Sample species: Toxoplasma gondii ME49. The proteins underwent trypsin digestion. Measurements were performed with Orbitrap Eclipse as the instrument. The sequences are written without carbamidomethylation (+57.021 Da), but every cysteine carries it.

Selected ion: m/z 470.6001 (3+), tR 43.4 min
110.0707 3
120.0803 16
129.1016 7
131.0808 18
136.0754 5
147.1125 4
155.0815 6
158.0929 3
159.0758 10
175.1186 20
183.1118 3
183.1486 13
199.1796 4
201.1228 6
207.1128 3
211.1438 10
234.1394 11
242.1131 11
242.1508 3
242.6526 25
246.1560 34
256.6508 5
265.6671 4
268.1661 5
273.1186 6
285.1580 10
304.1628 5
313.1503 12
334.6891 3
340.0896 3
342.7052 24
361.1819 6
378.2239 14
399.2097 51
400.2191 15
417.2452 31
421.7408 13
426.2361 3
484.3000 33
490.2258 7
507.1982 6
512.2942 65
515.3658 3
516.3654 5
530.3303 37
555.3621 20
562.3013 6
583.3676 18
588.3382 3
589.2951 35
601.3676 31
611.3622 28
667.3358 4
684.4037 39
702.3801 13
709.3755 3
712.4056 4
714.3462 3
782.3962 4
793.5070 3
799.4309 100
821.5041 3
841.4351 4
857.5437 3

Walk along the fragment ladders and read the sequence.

Precursor m/z 470.6001 at 3+ works out to 1408.778 Da neutral mass.

In the y series, reading runs from the C-terminus and begins at water plus a proton (19.018):
y1 175.1186: +156.1008 = R
y2 246.1560: +71.0374 = A
y3 361.1819: +115.0259 = D
y4 490.2258: +129.0439 = E
y5 589.2951: +99.0693 = V
y6 702.3801: +113.0850 = L/I
y7 799.4309: +97.0508 = P
Gap from the last y ion to MH+: 610.35 = an unread stretch

b ladder as read from the N-terminus, with a proton (1.007) as the base:
b? 399.2097: +398.2024 = an unread stretch
b? 512.2942: +113.0845 = L/I
b? 611.3622: +99.0680 = V
b? 821.5041: +210.1419 = a mass that would fit L/I + P

The steps fix <gap 398.2024>LVPLVEDAR, where a mass stands for residues that they leave open. I and L are not distinguished.

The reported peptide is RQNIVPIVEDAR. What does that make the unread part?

398.2024 = RQN (calculated 398.203)
Total: 1408.779 Da calculated, 1408.778 Da from the precursor.

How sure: near certain, 99%
Peak assignments:
- y1, 175.1186
- y2, 246.1560
- y3, 361.1819
- y4, 490.2258
- y5, 589.2951
- y6, 702.3801
- y7, 799.4309
- y7^2, 400.2191
- b3, 399.2097
- b4, 512.2942
- b4^2, 256.6508
- b5, 611.3622
- b7, 821.5041
- y1-NH3, 158.0929
- a4, 484.3000
- a5, 583.3676
- a7, 793.5070
- int(PI-CO), 183.1486
- int(PI), 211.1438